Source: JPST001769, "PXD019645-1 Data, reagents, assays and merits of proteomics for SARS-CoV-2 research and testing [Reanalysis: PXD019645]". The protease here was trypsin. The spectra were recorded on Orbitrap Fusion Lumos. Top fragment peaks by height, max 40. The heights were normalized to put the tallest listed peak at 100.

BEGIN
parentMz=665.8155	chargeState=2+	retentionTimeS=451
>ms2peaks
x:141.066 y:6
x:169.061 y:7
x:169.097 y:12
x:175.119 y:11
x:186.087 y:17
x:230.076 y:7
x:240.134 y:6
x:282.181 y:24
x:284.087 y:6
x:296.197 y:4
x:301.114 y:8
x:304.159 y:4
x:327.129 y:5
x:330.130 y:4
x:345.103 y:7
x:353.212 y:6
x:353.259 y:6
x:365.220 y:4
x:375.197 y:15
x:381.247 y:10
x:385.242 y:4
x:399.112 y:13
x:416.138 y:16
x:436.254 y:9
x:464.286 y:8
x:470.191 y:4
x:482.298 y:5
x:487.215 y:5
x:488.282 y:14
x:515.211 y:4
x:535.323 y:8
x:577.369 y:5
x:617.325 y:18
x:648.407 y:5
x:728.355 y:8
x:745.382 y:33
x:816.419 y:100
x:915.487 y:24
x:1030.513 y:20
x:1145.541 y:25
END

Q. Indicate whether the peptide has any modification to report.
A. Nope.

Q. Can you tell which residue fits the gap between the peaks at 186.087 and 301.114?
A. They sit 115.027 apart, and that matches aspartate (D) (residue mass 115.027).

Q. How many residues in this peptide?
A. 12 amino acid residues.

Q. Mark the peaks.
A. 175.119 -> y1, 304.159 -> y2, 375.197 -> y3, 488.282 -> y4, 617.325 -> y5, 745.382 -> y6, 816.419 -> y7, 915.487 -> y8, 1030.513 -> y9, 1145.541 -> y10, 186.087 -> b2, 301.114 -> b3, 416.138 -> b4, 515.211 -> b5, 728.355 -> y6-NH3, 169.061 -> b2-NH3, 284.087 -> b3-NH3, 399.112 -> b4-NH3, 487.215 -> a5, 230.076 -> internal ND, 330.130 -> internal DDV, 345.103 -> internal NDD

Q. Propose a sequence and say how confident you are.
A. ANDDVAQEIAER 0.99

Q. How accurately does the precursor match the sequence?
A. Calculated m/z: 665.8153; error: +0.3 ppm.

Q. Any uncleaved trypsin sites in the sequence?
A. Missed sites: 0.

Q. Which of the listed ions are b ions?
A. b2, b3, b4 and b5.

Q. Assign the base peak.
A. The signal at m/z 816.419 corresponds to y7, namely the last 7 residues (AQEIAER), charge 1+.